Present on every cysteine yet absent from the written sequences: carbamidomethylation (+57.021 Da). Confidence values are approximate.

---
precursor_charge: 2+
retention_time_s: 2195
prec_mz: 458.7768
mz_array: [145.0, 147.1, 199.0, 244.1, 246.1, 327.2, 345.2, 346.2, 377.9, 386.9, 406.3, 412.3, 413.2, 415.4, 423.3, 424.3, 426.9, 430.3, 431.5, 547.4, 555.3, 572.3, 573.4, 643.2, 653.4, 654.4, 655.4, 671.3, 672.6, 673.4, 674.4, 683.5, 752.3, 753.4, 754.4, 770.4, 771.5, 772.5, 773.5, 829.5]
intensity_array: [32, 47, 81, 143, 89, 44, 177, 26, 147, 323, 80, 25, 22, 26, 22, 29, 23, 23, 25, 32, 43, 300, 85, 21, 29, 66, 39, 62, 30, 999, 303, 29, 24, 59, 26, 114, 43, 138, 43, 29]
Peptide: SGVTNIVVK (confidence 99%)
Modifications: none; Precursor mass error: +0.1 ppm; Share of listed intensity explained: 84%; Bond coverage: 6 of 8; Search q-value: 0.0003; Measured neutral mass: 915.539 Da
Peak labels: b2 = 145.0, y1 = 147.1, b3 = 244.1, y2 = 246.1, y3 or b4 = 345.2, y7-H2O^2 = 377.9, y7^2 = 386.9, y8^2 = 415.4, y5 = 572.3, y5 isotope = 573.4, b7-H2O = 653.4, b7-NH3 = 654.4, b7 = 671.3, y6 = 673.4, y6 isotope = 674.4, b8-H2O = 752.3, b8-NH3 = 753.4, b8 = 770.4, b8 isotope = 771.5, y7 = 772.5, y7 isotope = 773.5, y8 = 829.5

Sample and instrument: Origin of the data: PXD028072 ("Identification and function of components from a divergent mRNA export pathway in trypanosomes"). Sample organism: Trypanosoma cruzi Dm28c. The sample: strain: Dm28c; treatment: pull-down bait TcSub2. The digestion used trypsin. The instrument in this experiment was LTQ Orbitrap XL ETD. Low-resolution MS/MS; allow 0.5 m/z on fragment masses.